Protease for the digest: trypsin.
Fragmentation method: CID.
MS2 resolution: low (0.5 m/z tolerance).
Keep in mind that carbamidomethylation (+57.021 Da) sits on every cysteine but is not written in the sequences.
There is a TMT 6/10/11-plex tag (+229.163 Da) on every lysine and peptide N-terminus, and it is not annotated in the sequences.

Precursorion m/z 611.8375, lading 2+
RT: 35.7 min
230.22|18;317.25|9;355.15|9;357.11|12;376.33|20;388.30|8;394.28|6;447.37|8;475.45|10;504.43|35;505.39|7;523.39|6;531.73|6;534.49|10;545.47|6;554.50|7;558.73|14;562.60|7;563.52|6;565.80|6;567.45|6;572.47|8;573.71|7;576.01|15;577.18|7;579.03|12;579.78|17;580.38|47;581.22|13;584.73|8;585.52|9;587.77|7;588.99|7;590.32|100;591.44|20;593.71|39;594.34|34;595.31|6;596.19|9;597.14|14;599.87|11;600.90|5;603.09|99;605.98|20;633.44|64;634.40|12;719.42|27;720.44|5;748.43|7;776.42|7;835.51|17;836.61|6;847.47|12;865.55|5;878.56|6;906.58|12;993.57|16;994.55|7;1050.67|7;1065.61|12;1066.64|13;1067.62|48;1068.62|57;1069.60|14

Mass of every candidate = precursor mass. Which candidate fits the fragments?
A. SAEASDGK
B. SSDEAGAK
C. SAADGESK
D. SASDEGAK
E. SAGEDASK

Option D: SASDEGAK.

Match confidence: very high
Peak labels: b1 (317.25); y1 (376.33); b2 (388.30); b3 (475.45); y3 (504.43); y3 M+1 (505.39); b4-H2O (572.47); b4 (590.32); b4 M+1 (591.44); p-H2O^2 (603.09); y4 (633.44); y4 M+1 (634.40); b5 (719.42); b5 M+1 (720.44); b6 (776.42); y6 (835.51); y6 M+1 (836.61); b7 (847.47); y7 (906.58)